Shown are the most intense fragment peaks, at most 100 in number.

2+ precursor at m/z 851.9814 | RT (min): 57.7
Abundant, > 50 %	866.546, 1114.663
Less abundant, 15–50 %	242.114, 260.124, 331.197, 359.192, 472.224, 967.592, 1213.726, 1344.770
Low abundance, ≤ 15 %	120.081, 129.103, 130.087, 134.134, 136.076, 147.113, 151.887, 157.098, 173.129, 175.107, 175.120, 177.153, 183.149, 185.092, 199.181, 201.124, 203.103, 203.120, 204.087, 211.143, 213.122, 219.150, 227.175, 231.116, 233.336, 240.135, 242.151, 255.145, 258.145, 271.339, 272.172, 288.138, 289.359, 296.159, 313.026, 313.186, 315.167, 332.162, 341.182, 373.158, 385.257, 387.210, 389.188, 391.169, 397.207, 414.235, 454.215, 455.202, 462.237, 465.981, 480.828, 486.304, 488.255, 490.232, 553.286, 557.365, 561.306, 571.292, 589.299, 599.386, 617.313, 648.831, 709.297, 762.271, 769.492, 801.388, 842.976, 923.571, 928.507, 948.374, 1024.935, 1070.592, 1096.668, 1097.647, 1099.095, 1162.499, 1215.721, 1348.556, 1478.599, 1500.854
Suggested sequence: TTGVMVFTPGLITLPR, probability 99%
PTMs: none | Elemental formula: C78H131N19O21S | Monoisotopic mass: 1701.9488 Da | Precursor mass error: -0.3 ppm | Protein: Trem-like transcript 2 protein (TREML2, Q5T2D2) | Location: 162-177 | Organism: Homo sapiens | Order not fixed by the main ion series: G10-L11
Fragment ions:
120.081 → immonium F
129.103 → GV-CO internal
157.098 → GV internal
175.107 → a2
175.120 → y1
183.149 → LP-CO internal
185.092 → b2-H2O
199.181 → LI-CO internal
203.103 → b2
203.120 → VM-CO internal
211.143 → LP internal
227.175 → LI internal
231.116 → VM internal
240.135 → TGV-H2O internal
242.114 → b3-H2O
255.145 → y2-NH3
258.145 → TGV internal
260.124 → b3
272.172 → y2
288.138 → GVM internal
331.197 → a4
341.182 → b4-H2O
359.192 → b4
385.257 → y3
389.188 → TGVM internal
462.237 → a5
472.224 → b5-H2O
486.304 → y4
490.232 → b5
561.306 → a6
571.292 → b6-H2O
589.299 → b6
599.386 → y5
769.492 → y7
842.976 → precursor-H2O++
866.546 → y8
967.592 → y9
1097.647 → y10-NH3
1114.663 → y10
1213.726 → y11
1344.770 → y12
1500.854 → y14

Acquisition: Organism: Homo sapiens. Precursors were fragmented using HCD.